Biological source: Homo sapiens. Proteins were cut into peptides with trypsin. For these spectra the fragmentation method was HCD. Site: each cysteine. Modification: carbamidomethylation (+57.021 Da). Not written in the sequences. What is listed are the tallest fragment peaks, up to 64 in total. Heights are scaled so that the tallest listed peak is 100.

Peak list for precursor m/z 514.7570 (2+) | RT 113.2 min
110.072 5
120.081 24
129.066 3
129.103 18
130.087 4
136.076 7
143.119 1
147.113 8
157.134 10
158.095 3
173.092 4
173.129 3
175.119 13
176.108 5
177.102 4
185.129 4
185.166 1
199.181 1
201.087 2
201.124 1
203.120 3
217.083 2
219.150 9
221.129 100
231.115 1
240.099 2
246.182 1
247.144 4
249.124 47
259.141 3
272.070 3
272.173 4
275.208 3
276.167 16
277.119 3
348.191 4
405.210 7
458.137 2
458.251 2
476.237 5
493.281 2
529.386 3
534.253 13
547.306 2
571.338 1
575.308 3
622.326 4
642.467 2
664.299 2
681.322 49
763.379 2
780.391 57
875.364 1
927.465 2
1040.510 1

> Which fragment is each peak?
Imm-F at 120.081; y1-NH3 at 158.095; y1 at 175.119; internal FV-CO at 219.150; a2 at 221.129; b2-H2O at 231.115; internal FV at 247.144; b2 at 249.124; y2-NH3 at 259.141; y2 at 276.167; internal FE at 277.119; b3 at 348.191; y3 at 405.210; y4 at 534.253; y5-NH3 at 664.299; y5 at 681.322; y6 at 780.391; y7 at 927.465

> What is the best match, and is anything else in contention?
TFVFEETR - 99%

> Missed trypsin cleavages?
No site was missed.